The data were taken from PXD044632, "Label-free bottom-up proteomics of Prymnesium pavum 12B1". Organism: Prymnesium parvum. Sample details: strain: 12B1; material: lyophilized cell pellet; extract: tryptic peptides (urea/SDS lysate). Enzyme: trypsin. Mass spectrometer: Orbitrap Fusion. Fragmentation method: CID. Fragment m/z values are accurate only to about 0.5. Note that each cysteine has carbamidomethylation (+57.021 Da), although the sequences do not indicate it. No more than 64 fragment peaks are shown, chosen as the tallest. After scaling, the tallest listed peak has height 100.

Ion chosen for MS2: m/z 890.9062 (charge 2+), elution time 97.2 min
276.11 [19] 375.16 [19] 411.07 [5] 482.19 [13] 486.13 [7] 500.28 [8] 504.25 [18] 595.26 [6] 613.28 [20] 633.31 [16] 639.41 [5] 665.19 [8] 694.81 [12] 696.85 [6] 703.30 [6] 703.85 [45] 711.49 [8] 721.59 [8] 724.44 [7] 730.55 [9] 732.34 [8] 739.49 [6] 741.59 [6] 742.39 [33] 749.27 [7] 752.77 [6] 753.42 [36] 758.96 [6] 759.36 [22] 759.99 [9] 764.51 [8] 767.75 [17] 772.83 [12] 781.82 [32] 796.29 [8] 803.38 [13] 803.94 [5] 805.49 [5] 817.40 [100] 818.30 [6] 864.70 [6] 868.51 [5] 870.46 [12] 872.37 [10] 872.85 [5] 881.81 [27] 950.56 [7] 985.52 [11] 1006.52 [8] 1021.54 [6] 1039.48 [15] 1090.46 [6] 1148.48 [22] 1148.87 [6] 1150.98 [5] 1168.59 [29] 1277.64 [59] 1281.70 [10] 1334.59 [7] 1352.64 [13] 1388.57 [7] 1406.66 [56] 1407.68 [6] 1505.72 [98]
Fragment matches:
  276.11 y(3) +GAE
  375.16 y(4) +V
  504.25 y(5) +E
  633.31 y(6) +E
  796.29 y(7) +Y
  1039.48 y(9) +KD
  1168.59 y(10) +E
  1281.70 y(11) +L
  1352.64 y(12) +A
  500.28 b(5)
  613.28 b(6) +L
  742.39 b(7) +E
  870.46 b(8) +K
  985.52 b(9) +D
  1148.48 b(10) +Y
  1277.64 b(11) +E
  639.41 b(11)++
  1406.66 b(12) +E
  703.85 b(12)++
  1505.72 b(13) +V
  753.42 b(13)++
  781.82 b(14)++ +G
  1021.54 y(9)-H2O
  1334.59 y(12)-H2O
  759.99 y(14)-H2O++
  411.07 b(4)-H2O
  482.19 b(5)-H2O
  595.26 b(6)-H2O
  724.44 b(7)-H2O
  1388.57 b(12)-H2O
  817.40 b(15)++ or y(15)-H2O++
  881.81 precursor-H2O++
  1407.68 b(12) 13C
Sequence: EDLAALEKDYEEVGAE
Certainty: 0.99
Other candidates: none
Modifications: none
Theoretical neutral mass: 1779.8051 Da
Intensity explained: 76%
Bonds covered: 11 of 15
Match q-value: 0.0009
Precursor neutral mass: 1779.798 Da
Cleavage: one end was not made by the enzyme
Residues the ladder does not order: E1-A4, A15-E16